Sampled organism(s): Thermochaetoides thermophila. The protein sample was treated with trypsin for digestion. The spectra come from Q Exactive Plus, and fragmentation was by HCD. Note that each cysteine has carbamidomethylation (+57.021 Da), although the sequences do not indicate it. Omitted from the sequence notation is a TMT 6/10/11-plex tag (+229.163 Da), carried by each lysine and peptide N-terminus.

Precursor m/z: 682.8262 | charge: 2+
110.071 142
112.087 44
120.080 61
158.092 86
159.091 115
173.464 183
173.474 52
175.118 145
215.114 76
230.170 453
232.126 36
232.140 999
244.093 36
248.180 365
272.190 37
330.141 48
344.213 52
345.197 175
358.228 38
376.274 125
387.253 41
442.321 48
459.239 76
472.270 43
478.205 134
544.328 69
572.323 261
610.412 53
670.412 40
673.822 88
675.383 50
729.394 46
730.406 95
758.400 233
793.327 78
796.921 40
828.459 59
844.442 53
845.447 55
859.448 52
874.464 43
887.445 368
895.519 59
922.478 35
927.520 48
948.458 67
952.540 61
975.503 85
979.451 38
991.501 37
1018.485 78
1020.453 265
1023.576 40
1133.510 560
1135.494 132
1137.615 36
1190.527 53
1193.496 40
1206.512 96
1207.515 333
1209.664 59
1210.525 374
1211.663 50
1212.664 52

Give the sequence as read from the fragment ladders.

With a charge of 2+, the precursor at m/z 682.8262 amounts to 1363.638 Da as a neutral molecule.

y ladder as read from the C-terminus, with water plus a proton (19.018) as the base:
y1 175.118: +156.100 = R
y2 232.140: +57.022 = G
y4 478.205: +246.065 = a gap consistent with D + M
y6 793.327: +315.122 = a gap consistent with E + W
y(n) 1020.453: +227.126 = a gap consistent with A + R, or L/I + N, or Q + V
Spacing between the final y ion and MH+: 344.19 = D with the terminal +229.16

b ions: N-terminus first, starting mass one proton (1.007):
b1 345.197: +344.190 = D with the terminal +229.16
b(n) 459.239: +114.042 = tentatively N, or G + G
b(n) 572.323: +113.084 = L/I
b(n) 758.400: +186.077 = W
b(n) 887.445: +129.045 = E
b(n) 1018.485: +131.040 = M
b(n) 1133.510: +115.025 = D
b(n) 1190.527: +57.017 = G
From: last b ion; to: whole peptide (MH+ - H2O); difference: 156.11 = R

Sequence with mass gaps: D{114.042}LWEMDGR. Each L may be isoleucine.

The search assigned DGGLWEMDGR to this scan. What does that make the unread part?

GG weighs 114.043, for the gap of 114.042.
The whole peptide comes to 1363.639 Da, against 1363.638 measured.

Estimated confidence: almost certain, 99%
Fragment matches: y1 (175.118); y2 (232.140); y4 (478.205); y6 (793.327); y9 (1020.453); b1 (345.197); b3 (459.239); b4 (572.323); b5 (758.400); b6 (887.445); b7 (1018.485); b8 (1133.510); b9 (1190.527); y1-NH3 (158.092); y2-NH3 (215.114); y3-NH3 (330.141); a4 (544.328); a5 (730.406); a6 (859.448); parent-H2O^2 (673.822); imm R-NH3 (112.087); imm W (159.091); tag ion (230.170)